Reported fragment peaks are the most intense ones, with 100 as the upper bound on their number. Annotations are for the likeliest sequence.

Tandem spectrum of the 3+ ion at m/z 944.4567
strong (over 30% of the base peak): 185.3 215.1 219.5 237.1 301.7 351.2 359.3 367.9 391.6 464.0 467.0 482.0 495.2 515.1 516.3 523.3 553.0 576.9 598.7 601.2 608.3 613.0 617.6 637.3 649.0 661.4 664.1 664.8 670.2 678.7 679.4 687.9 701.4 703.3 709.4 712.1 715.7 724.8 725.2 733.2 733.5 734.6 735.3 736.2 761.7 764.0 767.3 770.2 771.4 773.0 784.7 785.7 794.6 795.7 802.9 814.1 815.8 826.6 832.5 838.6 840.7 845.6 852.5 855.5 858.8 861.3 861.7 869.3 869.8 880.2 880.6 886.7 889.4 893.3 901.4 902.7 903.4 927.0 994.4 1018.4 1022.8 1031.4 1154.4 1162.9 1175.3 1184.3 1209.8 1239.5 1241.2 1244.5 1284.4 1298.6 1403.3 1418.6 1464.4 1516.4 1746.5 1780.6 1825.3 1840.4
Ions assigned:
y3+	351.2
y4+	464.0
y7+	734.6
y9+	902.7
y15+	1418.6
b27++	1241.2
b9+ or y20++	901.4
Sequences that fit:
1. LDASM[Oxidation]PVGNEGAGVVVDAGSSPAAQALM[Oxidation]GK, 90%
Molecular formula: C117H195N33O44S2
Monoisotopic mass: 2830.3477 Da
Error: +0.2 ppm
Share of listed intensity explained: 7%
Backbone bonds with an ion: 5 of 29
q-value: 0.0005
Taxon: Cupriavidus necator
Neutral mass: 2830.348 Da

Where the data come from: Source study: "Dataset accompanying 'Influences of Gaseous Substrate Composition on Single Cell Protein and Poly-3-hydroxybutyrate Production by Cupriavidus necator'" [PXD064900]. The biological material was derived from Cupriavidus necator H16. Cupriavidus necator was grown in bioreactors on different H2:CO2 gas ratios (1:1, 3:1, 8:1) to study single cell protein and PHB production. Cell pellets were sampled on days 0, 1 and 7 for label-free proteomics to compare protein expression across gas ratios and time. Proteins were subjected to digestion with trypsin. Recorded on Orbitrap Fusion Lumos. Fragment m/z values are accurate only to about 0.5.